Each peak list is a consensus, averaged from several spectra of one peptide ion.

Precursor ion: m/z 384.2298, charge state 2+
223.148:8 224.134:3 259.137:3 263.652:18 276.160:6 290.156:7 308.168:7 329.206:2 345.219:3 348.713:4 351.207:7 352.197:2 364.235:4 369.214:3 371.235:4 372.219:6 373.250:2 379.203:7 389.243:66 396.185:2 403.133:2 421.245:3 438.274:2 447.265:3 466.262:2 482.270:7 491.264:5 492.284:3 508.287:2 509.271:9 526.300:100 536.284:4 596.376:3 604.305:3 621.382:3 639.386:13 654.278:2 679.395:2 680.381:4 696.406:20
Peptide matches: {"AGIHLTR": "99%"}
Modifications: none | Molecular formula: C33H58N12O9 | Monoisotopic mass: 766.4450 Da | Share of listed intensity explained: 81% | Order not shown by the fragments: T6-R7
Fragment assignments: 224.134 b(3)-H2O, 259.137 y(2)-NH3, 263.652 y(4)++, 276.160 y(2), 308.168 internal GIH, 348.713 y(6)++, 351.207 a(4), 352.197 internal HLT, 371.235 y(3)-H2O, 372.219 y(3)-NH3, 379.203 b(4), 389.243 y(3), 421.245 internal GIHL, 492.284 b(5), 508.287 y(4)-H2O, 509.271 y(4)-NH3, 526.300 y(4), 621.382 y(5)-H2O, 639.386 y(5), 696.406 y(6)

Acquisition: Sample organism: Zea mays. Acquired with CID fragmentation.